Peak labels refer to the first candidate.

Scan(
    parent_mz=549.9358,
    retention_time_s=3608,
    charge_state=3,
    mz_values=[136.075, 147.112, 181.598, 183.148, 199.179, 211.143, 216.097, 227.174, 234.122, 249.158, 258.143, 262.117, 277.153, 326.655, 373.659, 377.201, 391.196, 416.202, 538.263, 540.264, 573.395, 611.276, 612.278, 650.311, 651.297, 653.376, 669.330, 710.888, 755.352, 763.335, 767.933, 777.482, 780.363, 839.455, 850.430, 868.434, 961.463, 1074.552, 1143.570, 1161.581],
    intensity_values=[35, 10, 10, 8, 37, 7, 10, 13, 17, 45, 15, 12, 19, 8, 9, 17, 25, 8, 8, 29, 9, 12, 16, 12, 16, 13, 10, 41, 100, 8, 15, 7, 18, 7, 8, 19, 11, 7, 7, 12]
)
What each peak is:
147.112  y1 +K
377.201  y3 +TE
540.264  y4 +Y
755.352  y6 +SQ
868.434  y7 +L
277.153  b2 +YL
391.196  b3 +N
538.263  b4 +F
780.363  b6 +NQ
258.143  y2-H2O
650.311  y5-H2O
651.297  y5-NH3
850.430  y7-H2O
763.335  b6-NH3
249.158  a2
216.097  internal SQ
234.122  internal NF-CO
262.117  internal NF
136.075  Imm-Y
Suggested sequence: YLNFNQLSQYTEK, 0.99
Modified residues: none | Calculated monoisotopic mass: 1646.7940 Da | Error: -5.1 ppm | Explained intensity: 61% | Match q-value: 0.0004

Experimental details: The proteins had been digested by trypsin. Fragmentation was carried out by HCD, with Orbitrap Fusion Lumos as the instrument.